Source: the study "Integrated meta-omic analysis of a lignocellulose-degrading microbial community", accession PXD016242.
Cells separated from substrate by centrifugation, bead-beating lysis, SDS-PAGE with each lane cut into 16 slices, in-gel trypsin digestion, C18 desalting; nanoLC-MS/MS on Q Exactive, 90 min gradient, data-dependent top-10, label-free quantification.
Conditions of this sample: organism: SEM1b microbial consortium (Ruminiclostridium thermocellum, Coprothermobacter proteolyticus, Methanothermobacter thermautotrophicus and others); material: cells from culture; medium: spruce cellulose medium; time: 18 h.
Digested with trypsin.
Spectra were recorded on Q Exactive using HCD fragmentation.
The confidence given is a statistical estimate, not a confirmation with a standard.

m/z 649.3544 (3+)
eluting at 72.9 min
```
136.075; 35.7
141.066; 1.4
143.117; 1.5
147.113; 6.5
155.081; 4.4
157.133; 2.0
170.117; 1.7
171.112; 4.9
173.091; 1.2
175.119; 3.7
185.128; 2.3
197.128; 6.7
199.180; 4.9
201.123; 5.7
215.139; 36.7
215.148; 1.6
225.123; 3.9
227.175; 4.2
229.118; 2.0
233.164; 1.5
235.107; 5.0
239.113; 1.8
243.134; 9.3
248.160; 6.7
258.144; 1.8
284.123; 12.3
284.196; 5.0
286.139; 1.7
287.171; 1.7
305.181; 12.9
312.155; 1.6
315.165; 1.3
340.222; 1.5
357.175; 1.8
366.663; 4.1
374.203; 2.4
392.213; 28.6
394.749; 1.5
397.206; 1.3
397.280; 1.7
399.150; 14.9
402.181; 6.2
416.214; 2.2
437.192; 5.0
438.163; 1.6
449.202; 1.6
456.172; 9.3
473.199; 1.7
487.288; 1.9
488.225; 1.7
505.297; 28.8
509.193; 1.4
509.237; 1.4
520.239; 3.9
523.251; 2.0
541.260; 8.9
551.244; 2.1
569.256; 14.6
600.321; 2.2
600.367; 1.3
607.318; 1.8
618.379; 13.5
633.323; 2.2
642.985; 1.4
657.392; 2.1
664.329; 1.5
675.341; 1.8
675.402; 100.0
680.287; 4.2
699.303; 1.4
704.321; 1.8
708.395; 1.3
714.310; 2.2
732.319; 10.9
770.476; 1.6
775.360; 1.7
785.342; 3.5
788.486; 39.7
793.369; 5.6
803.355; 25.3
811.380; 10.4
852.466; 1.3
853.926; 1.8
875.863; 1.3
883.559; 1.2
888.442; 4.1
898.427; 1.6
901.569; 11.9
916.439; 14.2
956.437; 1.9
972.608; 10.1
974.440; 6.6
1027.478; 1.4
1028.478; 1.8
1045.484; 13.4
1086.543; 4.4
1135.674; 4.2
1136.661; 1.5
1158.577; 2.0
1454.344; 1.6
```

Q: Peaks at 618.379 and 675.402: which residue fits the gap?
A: Here the gap is 57.023, a match for glycine (G) with its residue mass of 57.021.

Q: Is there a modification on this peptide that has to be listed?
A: Yes. Modification list: deamidation on N6.

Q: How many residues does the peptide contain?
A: A total of 19 residues.

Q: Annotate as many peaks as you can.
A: 147.11: y1, 248.16: y2, 305.18: y3, 392.21: y4, 505.30: y5, 618.38: y6, 675.40: y7, 788.49: y8, 394.75: y8++, 901.57: y9, 972.61: y10, 1135.67: y11, 852.47: y17++, 243.13: b2, 397.21: b4, 811.38: b8, 974.44: b9, 1045.48: b10, 287.17: y3-H2O, 374.20: y4-H2O, 487.29: y5-H2O, 600.37: y6-H2O, 657.39: y7-H2O, 770.48: y8-H2O, 883.56: y9-H2O, 225.12: b2-H2O, 680.29: b7-H2O, 793.37: b8-H2O, 956.44: b9-H2O, 1027.48: b10-H2O, 215.14: a2, 143.12: internal GL-CO, 155.08: internal PG, 157.13: internal AL-CO, 171.11: internal GL, 185.13: internal AL, 199.18: internal LL-CO, 201.12: internal LS, 227.18: internal LL, 235.11: internal YA, 258.14: internal LSG, 284.12: internal PGE, 284.20: internal LLG, 286.14: internal N[Deamidated]GL, 397.28: internal LLGI, 399.15: internal PGEN[Deamidated], 449.20: internal N[Deamidated]GLY, 456.17: internal PGEN[Deamidated]G, 569.26: internal PGEN[Deamidated]GL, 136.08: Y immonium

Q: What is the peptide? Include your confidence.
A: ELPGEN[Deamidated]GLYALLGILSGTK (highly likely)

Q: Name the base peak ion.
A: The m/z 675.402 peak is y7, meaning the last 7 residues (GILSGTK), charge 1+.

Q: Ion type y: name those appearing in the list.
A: y1, y2, y3, y4, y5, y6, y7, y8, y9, y10, y11 and y17.